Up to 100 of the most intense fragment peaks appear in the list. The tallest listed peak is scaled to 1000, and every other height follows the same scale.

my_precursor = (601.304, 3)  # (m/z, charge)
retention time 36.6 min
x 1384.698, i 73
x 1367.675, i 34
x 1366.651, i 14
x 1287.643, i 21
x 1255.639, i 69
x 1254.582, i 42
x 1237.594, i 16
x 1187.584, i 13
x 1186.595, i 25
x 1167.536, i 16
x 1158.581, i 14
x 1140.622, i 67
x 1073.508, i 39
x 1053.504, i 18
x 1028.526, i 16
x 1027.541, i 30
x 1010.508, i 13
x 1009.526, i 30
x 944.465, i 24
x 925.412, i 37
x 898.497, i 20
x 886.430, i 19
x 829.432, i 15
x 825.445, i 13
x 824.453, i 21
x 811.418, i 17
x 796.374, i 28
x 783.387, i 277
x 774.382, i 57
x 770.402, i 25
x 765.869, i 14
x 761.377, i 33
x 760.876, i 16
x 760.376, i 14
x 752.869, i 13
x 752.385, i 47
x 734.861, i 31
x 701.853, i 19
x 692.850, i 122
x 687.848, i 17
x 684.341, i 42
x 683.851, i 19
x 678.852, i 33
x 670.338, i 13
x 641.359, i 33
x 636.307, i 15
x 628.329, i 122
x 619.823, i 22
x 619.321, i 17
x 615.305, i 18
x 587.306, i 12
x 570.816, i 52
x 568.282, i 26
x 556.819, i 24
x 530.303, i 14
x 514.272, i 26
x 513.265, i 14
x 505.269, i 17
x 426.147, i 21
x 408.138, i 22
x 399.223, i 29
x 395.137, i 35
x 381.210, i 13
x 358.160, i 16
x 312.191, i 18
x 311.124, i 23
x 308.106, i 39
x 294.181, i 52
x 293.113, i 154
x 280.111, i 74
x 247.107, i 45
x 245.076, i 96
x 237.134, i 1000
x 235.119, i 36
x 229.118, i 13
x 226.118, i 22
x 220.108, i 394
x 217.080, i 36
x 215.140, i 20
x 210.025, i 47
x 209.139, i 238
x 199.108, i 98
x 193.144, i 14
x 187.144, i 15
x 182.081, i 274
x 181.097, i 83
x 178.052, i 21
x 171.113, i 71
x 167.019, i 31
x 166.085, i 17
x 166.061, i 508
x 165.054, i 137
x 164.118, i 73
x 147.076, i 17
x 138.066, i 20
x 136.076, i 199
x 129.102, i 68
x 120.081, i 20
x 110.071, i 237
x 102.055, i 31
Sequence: VHPTLSNKEKEIDEY
Chance of being right: 0.99
PTMs: none | Chemical formula: C79H124N20O28 | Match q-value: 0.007 | Protein: Receptor expression-enhancing protein 2 (REEP2, Q9BRK0) | Taxon: Homo sapiens | Order taken from the database: K10-I12
Assignments: 102.06 (imm. E) | 110.07 (imm. H) | 136.08 (imm. Y) | 171.11 (PT-CO internal) | 181.10 (PT-H2O internal) | 182.08 (y1) | 187.14 (TL-CO internal) | 199.11 (PT internal) | 209.14 (a2) | 215.14 (TL internal) | 217.08 (DE-CO internal) | 229.12 (ID internal) | 235.12 (HP internal) | 237.13 (b2) | 245.08 (DE internal) | 293.11 (y2-H2O) | 294.18 (PTL-H2O internal) | 311.12 (y2) | 312.19 (PTL internal) | 358.16 (EID internal) | 399.22 (PTLS internal) | 408.14 (y3-H2O) | 426.15 (y3) | 513.27 (PTLSN internal) | 530.30 (b5-H2O) | 568.28 (y14+++) | 641.36 (PTLSNK internal) | 684.34 (y11++) | 734.86 (y12++) | 774.38 (y13-H2O++) | 783.39 (y13++) | 796.37 (y6) | 925.41 (y7) | 1053.50 (y8) | 1167.54 (y9) | 1254.58 (y10) | 1367.68 (y11)

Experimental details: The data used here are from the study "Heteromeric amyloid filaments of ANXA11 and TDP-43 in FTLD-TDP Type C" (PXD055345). The sample comes from Homo sapiens. Sample details: material: prefrontal cortex, sarkosyl-insoluble filament extract; clinical group: FTLD-TDP type C; extract: sarkosyl-insoluble, chymotrypsin digest; fraction: 2. The proteins were cleaved with chymotrypsin. Acquisition: HCD on Q Exactive Plus.